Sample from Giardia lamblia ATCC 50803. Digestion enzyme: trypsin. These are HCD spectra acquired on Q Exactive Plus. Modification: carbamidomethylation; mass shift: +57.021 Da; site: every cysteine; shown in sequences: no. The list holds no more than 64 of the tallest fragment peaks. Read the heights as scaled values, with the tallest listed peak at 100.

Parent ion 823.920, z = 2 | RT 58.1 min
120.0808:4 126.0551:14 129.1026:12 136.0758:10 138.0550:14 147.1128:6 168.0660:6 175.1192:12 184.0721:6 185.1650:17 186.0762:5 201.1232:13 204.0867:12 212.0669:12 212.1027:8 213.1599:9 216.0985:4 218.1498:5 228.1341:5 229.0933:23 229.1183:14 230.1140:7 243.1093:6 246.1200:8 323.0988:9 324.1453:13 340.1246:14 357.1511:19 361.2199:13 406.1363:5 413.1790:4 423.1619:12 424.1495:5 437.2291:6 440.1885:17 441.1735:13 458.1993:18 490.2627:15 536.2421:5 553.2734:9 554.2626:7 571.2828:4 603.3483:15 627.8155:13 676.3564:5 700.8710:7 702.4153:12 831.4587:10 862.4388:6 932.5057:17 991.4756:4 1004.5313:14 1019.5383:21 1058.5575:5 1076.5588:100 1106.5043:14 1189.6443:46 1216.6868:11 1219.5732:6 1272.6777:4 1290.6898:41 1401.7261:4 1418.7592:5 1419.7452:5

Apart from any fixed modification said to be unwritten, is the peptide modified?
None to report.

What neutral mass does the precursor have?
1645.825 Da, where the mass equals 2 times (m/z − 1.00728).

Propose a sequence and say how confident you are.
* NNQTLGSTEVIESVR (99%)

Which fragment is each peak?
175.1192 (y1), 185.1650 (VI-28 internal), 201.1232 (EV-28 internal), 212.0669 (b2-17), 212.1027 (QT-18 internal), 213.1599 (VI internal), 229.0933 (b2), 229.1183 (EV internal), 230.1140 (QT internal), 243.1093 (NQ internal), 340.1246 (b3-17), 357.1511 (b3), 361.2199 (y3), 440.1885 (b4-18), 441.1735 (b4-17), 458.1993 (b4), 490.2627 (y4), 553.2734 (b5-18), 554.2626 (b5-17), 571.2828 (b5), 603.3483 (y5), 700.8710 (y13-18(2+)), 702.4153 (y6), 831.4587 (y7), 932.5057 (y8), 1019.5383 (y9), 1058.5575 (y10-18), 1076.5588 (y10), 1189.6443 (y11), 1272.6777 (y12-18), 1290.6898 (y12), 1401.7261 (y13-17), 1418.7592 (y13)

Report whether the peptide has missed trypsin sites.
No missed cleavages.